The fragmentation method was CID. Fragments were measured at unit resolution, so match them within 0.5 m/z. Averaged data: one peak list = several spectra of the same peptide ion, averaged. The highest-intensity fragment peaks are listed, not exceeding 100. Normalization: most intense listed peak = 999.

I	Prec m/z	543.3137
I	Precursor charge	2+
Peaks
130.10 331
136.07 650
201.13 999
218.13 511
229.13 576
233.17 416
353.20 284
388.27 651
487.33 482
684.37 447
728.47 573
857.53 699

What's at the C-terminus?
Residue: lysine (K).

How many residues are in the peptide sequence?
The peptide has 10 residues.

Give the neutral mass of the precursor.
1084.613 Da, i.e. (m/z − 1.00728) × 2.

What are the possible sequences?
DLEQLVGIAK
Match confidence: very strong
Alternatives: none close

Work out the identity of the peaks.
a2 = 201.13 | y8 = 857.53 | y4 = 388.27 | b2 = 229.13 | y7 = 728.47 | y2 = 218.13 | y5 = 487.33 | y1-NH3 = 130.10

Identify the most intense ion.
The ion a2 gives the peak at m/z 201.13; it corresponds to the first 2 residues (DL), charge 1+, minus CO.

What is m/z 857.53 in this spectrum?
That peak, m/z 857.53, is y8: the last 8 residues (EQLVGIAK), charge 1+.

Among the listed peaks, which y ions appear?
y2, y4, y5, y7 and y8.